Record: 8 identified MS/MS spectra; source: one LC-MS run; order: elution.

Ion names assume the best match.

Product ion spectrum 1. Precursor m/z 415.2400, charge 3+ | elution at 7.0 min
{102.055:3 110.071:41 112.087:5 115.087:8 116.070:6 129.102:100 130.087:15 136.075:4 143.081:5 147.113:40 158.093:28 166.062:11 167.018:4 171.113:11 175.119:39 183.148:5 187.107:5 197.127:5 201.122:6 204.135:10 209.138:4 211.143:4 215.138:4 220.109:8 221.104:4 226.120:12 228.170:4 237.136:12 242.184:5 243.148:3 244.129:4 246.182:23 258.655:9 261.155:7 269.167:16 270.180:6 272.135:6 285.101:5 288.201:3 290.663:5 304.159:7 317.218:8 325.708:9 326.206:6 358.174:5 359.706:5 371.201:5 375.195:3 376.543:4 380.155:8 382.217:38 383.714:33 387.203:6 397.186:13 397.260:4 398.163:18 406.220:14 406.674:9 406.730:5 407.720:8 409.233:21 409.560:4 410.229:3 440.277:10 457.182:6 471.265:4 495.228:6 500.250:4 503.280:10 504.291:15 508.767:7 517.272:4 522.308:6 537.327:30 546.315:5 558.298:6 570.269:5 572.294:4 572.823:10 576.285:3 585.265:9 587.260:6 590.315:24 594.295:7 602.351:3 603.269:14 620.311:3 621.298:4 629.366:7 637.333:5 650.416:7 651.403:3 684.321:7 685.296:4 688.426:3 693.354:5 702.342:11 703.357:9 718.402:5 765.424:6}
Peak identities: 129.10 = y(1)-H2O | 110.07 = Imm-H | 147.11 = y(1) | 382.22 = y(9)(3+) | 537.33 = y(4) | 409.23 = prec-H2O(3+) | 269.17 = y(4)(2+) | 130.09 = y(1)-NH3 | 504.29 = y(8)(2+) | 237.14 = b(2) | 572.82 = y(9)(2+) | 440.28 = y(3) | 325.71 = y(5)(2+) | 650.42 = y(5) | 594.30 = b(5) | 358.17 = int NKD | 112.09 = Imm-R-NH3 | 409.56 = prec-NH3(3+) | 209.14 = a(2) | 576.29 = b(5)-H2O
Peptide: VHNKDLPHRK - 99%
Taxon: Methanococcus maripaludis

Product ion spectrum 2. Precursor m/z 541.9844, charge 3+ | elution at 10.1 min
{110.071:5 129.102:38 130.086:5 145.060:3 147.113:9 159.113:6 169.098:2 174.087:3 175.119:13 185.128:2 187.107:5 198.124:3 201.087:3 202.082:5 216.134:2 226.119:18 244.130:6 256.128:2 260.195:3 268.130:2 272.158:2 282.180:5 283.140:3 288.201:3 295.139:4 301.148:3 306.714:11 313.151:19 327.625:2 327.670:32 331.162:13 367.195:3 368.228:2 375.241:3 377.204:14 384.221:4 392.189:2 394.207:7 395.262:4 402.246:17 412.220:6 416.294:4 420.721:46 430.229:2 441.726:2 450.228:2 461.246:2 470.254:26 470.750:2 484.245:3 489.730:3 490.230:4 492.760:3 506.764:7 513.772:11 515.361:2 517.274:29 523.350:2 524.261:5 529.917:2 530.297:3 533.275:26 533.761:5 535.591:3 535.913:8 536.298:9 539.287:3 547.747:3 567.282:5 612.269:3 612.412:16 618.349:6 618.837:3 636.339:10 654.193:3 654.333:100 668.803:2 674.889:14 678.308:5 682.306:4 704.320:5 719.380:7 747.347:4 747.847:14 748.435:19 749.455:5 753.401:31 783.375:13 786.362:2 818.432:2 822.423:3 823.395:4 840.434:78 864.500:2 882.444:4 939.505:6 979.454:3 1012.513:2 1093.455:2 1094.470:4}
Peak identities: 748.44 = y(12)(2+) | 612.41 = y(5) | 674.89 = y(11)(2+) | 175.12 = y(1) | 306.71 = y(5)(2+) | 536.30 = prec-NH3(3+) | 506.76 = b(8)(2+) | 618.35 = y(10)(2+) | 110.07 = Imm-H | 416.29 = y(3) | 375.24 = y(6)(2+) | 864.50 = y(7) | 515.36 = y(4) | 1012.51 = b(8)
Peptide: KFLNEKDHPVLKR - 90%
Taxon: Methanococcus maripaludis
Looks chimeric with: GSVSVHDNLR, 2+, precursor 542.28. Ions: 145.06 = b(2) | 244.13 = b(3) | 288.20 = y(2) | 331.16 = b(4) | 402.25 = y(3) | 430.23 = b(5) | 517.27 = y(4) | 654.33 = y(5) | 753.40 = y(6) | 840.43 = y(7) | 939.51 = y(8)

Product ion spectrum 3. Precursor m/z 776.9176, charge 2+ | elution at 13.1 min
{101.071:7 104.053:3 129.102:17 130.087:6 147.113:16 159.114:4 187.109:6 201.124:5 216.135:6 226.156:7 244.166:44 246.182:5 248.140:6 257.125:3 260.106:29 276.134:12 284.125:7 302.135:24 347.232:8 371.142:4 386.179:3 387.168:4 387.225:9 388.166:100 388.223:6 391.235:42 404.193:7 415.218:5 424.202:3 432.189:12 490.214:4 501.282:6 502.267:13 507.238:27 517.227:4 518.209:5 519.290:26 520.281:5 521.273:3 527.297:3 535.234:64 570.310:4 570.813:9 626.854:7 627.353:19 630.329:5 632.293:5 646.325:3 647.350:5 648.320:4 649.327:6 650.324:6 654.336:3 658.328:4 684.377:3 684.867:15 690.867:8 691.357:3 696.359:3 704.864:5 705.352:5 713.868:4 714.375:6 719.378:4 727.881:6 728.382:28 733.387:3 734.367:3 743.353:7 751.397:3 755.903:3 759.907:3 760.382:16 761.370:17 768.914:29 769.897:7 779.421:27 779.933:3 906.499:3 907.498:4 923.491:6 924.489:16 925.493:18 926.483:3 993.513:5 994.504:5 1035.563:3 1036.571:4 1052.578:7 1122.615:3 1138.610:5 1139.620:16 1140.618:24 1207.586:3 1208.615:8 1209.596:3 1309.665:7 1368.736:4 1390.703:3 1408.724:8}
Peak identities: 302.14 = b(3) | 129.10 = y(1)-H2O | 760.38 = b(7)-NH3 | 147.11 = y(1) | 387.23 = a(4) | 347.23 = y(3) | 284.13 = b(3)-H2O | 187.11 = b(2) | 130.09 = y(1)-NH3 | 923.49 = y(8) | 1138.61 = y(10) | 415.22 = b(4) | 246.18 = y(2) | 648.32 = y(6) | 159.11 = a(2) | 654.34 = b(12)(2+)
Peptide: VSDISKFKEGDTVK - 90%
Taxon: Methanococcus maripaludis

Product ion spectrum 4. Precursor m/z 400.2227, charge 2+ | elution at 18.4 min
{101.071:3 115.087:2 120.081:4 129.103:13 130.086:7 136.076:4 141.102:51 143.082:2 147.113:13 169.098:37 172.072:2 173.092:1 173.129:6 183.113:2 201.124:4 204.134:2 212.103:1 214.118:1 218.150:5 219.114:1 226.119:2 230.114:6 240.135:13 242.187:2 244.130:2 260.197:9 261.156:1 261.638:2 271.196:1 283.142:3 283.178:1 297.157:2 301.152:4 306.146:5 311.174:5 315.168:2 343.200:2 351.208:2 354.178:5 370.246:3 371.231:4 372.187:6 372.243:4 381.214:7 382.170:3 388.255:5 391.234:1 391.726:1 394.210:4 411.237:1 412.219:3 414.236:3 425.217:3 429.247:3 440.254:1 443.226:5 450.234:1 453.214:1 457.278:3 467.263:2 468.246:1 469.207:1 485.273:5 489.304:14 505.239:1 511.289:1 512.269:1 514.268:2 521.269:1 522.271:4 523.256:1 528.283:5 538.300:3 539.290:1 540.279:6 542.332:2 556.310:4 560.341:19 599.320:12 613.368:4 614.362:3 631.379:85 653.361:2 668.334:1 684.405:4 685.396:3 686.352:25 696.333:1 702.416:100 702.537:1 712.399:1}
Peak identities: 686.35 = y(6) | 147.11 = y(1) | 129.10 = y(1)-H2O | 599.32 = y(5) | 381.21 = y(3) | 130.09 = y(1)-NH3 | 173.13 = a(2) | 528.28 = y(4) | 218.15 = y(2) | 201.12 = b(2) | 136.08 = Imm-Y | 120.08 = Imm-F | 183.11 = b(2)-H2O
Peptide: LSAFYAK - 99%
Taxon: Methanococcus maripaludis

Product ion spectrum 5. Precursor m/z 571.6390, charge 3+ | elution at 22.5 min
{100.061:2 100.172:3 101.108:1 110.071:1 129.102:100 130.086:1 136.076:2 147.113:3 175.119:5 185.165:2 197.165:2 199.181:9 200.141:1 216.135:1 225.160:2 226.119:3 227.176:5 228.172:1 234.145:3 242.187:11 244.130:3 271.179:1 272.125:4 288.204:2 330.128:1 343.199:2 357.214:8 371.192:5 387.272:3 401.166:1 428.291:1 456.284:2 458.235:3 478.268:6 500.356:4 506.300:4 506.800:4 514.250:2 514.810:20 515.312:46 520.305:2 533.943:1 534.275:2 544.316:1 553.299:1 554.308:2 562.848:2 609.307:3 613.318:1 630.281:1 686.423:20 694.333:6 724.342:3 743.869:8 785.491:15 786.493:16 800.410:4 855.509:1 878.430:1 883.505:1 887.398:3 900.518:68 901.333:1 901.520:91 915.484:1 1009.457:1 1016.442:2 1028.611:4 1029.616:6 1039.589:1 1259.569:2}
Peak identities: 129.10 = y(1)-H2O | 199.18 = a(2) | 743.87 = y(12)(2+) | 478.27 = y(4) | 694.33 = y(11)(2+) | 227.18 = b(2) | 800.41 = y(13)(2+) | 609.31 = y(5) | 724.34 = y(6) | 234.15 = y(2) | 147.11 = y(1) | 887.40 = y(7) | 1259.57 = y(10) | 136.08 = Imm-Y | 1016.44 = y(8) | 534.28 = y(13)(3+) iso1 | 533.94 = y(13)(3+) | 130.09 = y(1)-NH3 | 101.11 = Imm-K | 216.14 = y(2)-H2O | 630.28 = y(10)(2+)
Peptide: ILVKDKEYDMPFSK - 90%
Taxon: Methanococcus maripaludis
Looks chimeric with: IKDVDALVIR, 2+, precursor 571.35. Ions: 175.12 = y(1) | 242.19 = b(2) | 288.20 = y(2) | 357.21 = b(3) | 387.27 = y(3) | 456.28 = b(4) | 500.36 = y(4) | 686.42 = y(6) | 785.49 = y(7) | 900.52 = y(8) | 1028.61 = y(9)

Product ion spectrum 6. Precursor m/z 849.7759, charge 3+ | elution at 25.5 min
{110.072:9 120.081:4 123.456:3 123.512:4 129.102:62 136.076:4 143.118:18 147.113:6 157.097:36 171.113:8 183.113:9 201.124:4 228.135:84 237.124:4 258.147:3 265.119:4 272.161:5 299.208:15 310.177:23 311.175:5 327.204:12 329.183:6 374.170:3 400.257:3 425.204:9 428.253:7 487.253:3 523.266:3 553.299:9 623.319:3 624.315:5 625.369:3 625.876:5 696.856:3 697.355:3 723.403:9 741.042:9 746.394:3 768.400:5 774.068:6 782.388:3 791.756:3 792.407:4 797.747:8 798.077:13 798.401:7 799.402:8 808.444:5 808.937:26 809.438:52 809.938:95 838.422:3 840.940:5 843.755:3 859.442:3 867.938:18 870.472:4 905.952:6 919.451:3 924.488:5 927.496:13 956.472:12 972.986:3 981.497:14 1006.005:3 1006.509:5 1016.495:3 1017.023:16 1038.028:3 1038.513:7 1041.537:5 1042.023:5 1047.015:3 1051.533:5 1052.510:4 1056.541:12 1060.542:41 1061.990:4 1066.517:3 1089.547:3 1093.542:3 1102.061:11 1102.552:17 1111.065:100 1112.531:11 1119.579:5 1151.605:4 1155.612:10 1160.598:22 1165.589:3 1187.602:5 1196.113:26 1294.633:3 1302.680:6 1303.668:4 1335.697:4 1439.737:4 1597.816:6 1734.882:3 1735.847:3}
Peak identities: 1111.07 = y(20)(2+) | 228.14 = b(3) | 129.10 = a(2) | 1060.54 = y(19)(2+) | 157.10 = b(2) | 1196.11 = y(22)(2+) | 310.18 = y(2) | 1160.60 = y(21)(2+) | 143.12 = int VA-CO | 867.94 = y(15)(2+) | 1102.55 = y(20)-NH3(2+) | 1017.02 = y(18)(2+) | 299.21 = a(4) | 981.50 = y(17)(2+) | 927.50 = y(8) | 798.08 = y(22)(3+) iso1 | 1056.54 = y(9) | 327.20 = b(4) | 1102.06 = y(20)-H2O(2+) | 1155.61 = y(10) | 553.30 = y(4) | 723.40 = y(6) | 110.07 = Imm-H | 425.20 = y(3) | 183.11 = int VT-H2O | 171.11 = int VA | 797.75 = y(22)(3+) | 799.40 = y(14)(2+) | 428.25 = b(5) | 774.07 = y(21)(3+) | 1597.82 = y(14) | 147.11 = y(1) | 1302.68 = y(11) | 272.16 = int AVT | 924.49 = y(16)(2+) | 1051.53 = y(19)-H2O(2+) | 1119.58 = b(22)(2+) | 1187.60 = y(22)-NH3(2+) | 201.12 = int VT | 1439.74 = y(12) | 136.08 = Imm-Y | 120.08 = Imm-F | 1151.61 = y(21)-H2O(2+) | 870.47 = y(7) | 1734.88 = y(15) | 623.32 = b(13)(2+) | 400.26 = a(5) | 697.36 = b(14)(2+) iso1 | 374.17 = int TSAN | 746.39 = b(15)(2+) | 696.86 = b(14)(2+) | 972.99 = y(17)-NH3(2+)
Peptide: GVAVTSANIHGTHFVEGFGIKDYK - 99%
Taxon: Methanococcus maripaludis

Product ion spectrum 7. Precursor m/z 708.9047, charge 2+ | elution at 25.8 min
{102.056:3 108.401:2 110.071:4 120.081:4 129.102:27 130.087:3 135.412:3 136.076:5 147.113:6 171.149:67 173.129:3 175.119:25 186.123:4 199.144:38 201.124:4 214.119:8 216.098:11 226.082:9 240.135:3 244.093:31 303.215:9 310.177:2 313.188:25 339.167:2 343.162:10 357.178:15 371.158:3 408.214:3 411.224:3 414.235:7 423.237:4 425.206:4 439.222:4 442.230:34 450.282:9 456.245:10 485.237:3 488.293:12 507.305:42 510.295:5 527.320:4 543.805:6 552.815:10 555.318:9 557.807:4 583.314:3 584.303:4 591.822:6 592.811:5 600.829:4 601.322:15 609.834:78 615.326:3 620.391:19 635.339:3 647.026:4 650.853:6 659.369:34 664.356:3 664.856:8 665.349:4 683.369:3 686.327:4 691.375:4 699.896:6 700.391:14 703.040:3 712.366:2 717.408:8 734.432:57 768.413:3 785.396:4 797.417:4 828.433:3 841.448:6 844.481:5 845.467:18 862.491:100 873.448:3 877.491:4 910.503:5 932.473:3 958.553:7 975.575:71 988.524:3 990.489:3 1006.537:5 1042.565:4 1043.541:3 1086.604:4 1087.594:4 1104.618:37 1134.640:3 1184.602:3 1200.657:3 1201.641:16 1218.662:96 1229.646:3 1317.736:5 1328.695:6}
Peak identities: 862.49 = y(7) | 1218.66 = y(10) | 609.83 = y(10)(2+) | 975.58 = y(8) | 171.15 = a(2) | 734.43 = y(6) | 507.31 = y(4) | 199.14 = b(2) | 1104.62 = y(9) | 659.37 = y(11)(2+) | 442.23 = b(4) | 244.09 = int NE | 175.12 = y(1) | 313.19 = b(3) | 620.39 = y(5) | 845.47 = y(7)-NH3 | 1201.64 = y(10)-NH3 | 357.18 = int NEL | 601.32 = y(10)-NH3(2+) | 700.39 = prec-NH3(2+) | 488.29 = y(8)(2+) | 216.10 = int NE-CO | 456.25 = int VNEL | 343.16 = int VNE | 552.82 = y(9)(2+) | 555.32 = b(5) | 450.28 = y(3) | 303.22 = y(2) | 226.08 = int NE-H2O | 214.12 = int VN | 717.41 = y(6)-NH3 | 958.55 = y(8)-NH3 | 414.24 = a(4) | 543.81 = y(9)-H2O(2+) | 699.90 = prec-H2O(2+) | 650.85 = y(11)-NH3(2+) | 910.50 = b(8) | 1317.74 = y(11) | 186.12 = int VN-CO | 1087.59 = y(9)-NH3 | 527.32 = a(5) | 600.83 = y(10)-H2O(2+) | 797.42 = b(7) | 1086.60 = y(9)-H2O | 425.21 = b(4)-NH3 | 423.24 = y(7)-NH3(2+) | 120.08 = Imm-F | 485.24 = int NELQ | 1200.66 = y(10)-H2O | 102.06 = Imm-E | 683.37 = b(6) | 339.17 = int NEL-H2O
Peptide: VVNELQNLGFKR - 99%
Taxon: Methanococcus maripaludis

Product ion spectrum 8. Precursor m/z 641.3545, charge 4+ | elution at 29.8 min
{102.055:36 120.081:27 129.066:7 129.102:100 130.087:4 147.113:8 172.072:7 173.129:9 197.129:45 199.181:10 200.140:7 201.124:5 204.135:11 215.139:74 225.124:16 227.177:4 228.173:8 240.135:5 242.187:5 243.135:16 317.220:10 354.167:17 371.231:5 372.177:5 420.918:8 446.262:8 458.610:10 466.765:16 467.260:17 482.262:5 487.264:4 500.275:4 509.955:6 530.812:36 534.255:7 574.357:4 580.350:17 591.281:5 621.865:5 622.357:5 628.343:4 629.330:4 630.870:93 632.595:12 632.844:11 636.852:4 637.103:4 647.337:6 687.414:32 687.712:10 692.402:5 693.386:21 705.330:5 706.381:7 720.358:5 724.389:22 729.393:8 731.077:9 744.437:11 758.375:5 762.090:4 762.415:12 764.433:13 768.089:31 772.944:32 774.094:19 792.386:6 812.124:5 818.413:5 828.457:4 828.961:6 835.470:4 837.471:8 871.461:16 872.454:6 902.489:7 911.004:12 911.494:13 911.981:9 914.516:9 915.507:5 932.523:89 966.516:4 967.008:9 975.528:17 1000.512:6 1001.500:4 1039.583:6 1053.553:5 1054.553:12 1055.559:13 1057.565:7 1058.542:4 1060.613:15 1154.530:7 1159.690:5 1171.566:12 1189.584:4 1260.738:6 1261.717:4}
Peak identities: 129.10 = y(1)-H2O | 630.87 = y(11)(2+) | 932.52 = y(8) | 215.14 = a(2) | 530.81 = y(9)(2+) | 102.06 = a(1) | 687.41 = y(12)(2+) | 772.94 = y(14)(2+) | 120.08 = Imm-F | 724.39 = b(6)-H2O | 693.39 = y(18)(3+) | 774.09 = y(20)(3+) | 354.17 = b(3)-H2O | 580.35 = y(10)(2+) | 975.53 = y(17)(2+) | 466.77 = y(8)(2+) | 871.46 = b(7)-H2O | 225.12 = b(2)-H2O | 243.14 = b(2) | 1060.61 = y(9) | 764.43 = y(14)-NH3(2+) | 1171.57 = b(10)-H2O | 911.00 = y(16)(2+) | 204.14 = y(2) | 744.44 = y(13)(2+) | 458.61 = y(12)(3+) | 317.22 = y(3) | 173.13 = int TV-CO | 731.08 = y(19)(3+) | 967.01 = y(17)-NH3(2+) | 914.52 = y(8)-H2O | 147.11 = y(1) | 446.26 = y(4) | 837.47 = y(15)(2+) | 420.92 = y(11)(3+) | 729.39 = int PNFKEL | 228.17 = int VK | 902.49 = y(16)-NH3(2+) | 534.26 = int KEFE | 706.38 = b(18)(3+) | 172.07 = int GN | 872.45 = b(7)-NH3 | 828.96 = y(15)-NH3(2+) | 1039.58 = y(18)(2+) | 1260.74 = y(11) | 1000.51 = b(8)-H2O | 242.19 = int LK | 621.87 = y(11)-H2O(2+) | 622.36 = y(11)-NH3(2+) | 372.18 = b(3) | 1159.69 = y(10) | 915.51 = y(8)-NH3 | 201.12 = int TV | 371.23 = int ELK | 966.52 = y(17)-H2O(2+) | 636.85 = prec-H2O(4+) | 828.46 = y(15)-H2O(2+) | 637.10 = prec-NH3(4+) | 500.28 = int ELKE | 1189.58 = b(10) | 835.47 = y(7) | 1001.50 = b(8)-NH3 | 574.36 = y(5) | 130.09 = y(1)-NH3
Peptide: EIELKEFEGNITVKPNFKELGK - 99%
Taxon: Methanococcus maripaludis

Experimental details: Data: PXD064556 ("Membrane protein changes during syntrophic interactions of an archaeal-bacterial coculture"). The study covers Nitratidesulfovibrio vulgaris str. Hildenborough and Methanococcus maripaludis S2. Sample conditions: treatment: monoculture; material: whole cells; medium: CCMA medium, anaerobic, 37 °C; time: stationary phase. The proteins had been digested by trypsin. Which instrument and fragmentation? Orbitrap Exploris 480 and HCD.